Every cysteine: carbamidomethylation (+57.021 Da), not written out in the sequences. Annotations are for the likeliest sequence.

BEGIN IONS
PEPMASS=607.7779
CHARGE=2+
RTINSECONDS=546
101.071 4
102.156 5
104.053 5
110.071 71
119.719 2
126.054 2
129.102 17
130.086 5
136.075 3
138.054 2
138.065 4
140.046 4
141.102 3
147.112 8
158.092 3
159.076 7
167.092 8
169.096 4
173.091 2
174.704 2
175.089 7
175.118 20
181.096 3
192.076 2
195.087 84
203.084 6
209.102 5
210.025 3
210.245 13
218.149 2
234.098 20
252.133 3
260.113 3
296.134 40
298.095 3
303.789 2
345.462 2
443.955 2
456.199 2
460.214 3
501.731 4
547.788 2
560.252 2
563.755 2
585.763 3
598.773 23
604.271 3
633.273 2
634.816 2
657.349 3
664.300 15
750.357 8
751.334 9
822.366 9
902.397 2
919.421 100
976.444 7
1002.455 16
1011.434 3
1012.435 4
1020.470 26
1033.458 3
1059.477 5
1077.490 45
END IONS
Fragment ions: 110.071 -> H immonium | 136.075 -> Y immonium | 141.102 -> internal-PA-CO | 158.092 -> y1-NH3 | 159.076 -> internal-GT | 167.092 -> a2 | 169.096 -> internal-PA | 175.118 -> y1 | 195.087 -> b2 | 296.134 -> b3 | 460.214 -> y9^2+ | 501.731 -> y10-H2O^2+ | 598.773 -> precursor-H2O^2+ | 664.300 -> y6 | 751.334 -> y7 | 822.366 -> y8 | 902.397 -> y9-NH3 | 919.421 -> y9 | 1002.455 -> y10-H2O | 1020.470 -> y10 | 1059.477 -> y11-H2O | 1077.490 -> y11
Match: HGTPASPGYGDR (almost certain)
Modifications: none
Cleavages seen: 7 of 11
From protein: Golgin subfamily A member 4-like isoform X1 (LOC116302960, A0A6P8IP34)
Measured neutral mass: 1213.541 Da
Termini: one end was not made by the enzyme
Order taken from the database: P7-D11

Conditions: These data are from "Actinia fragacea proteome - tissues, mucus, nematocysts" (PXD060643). The sample was taken from Actinia fragacea. Digestion was done with trypsin. Fragmentation was carried out by HCD, with Q Exactive HF as the instrument.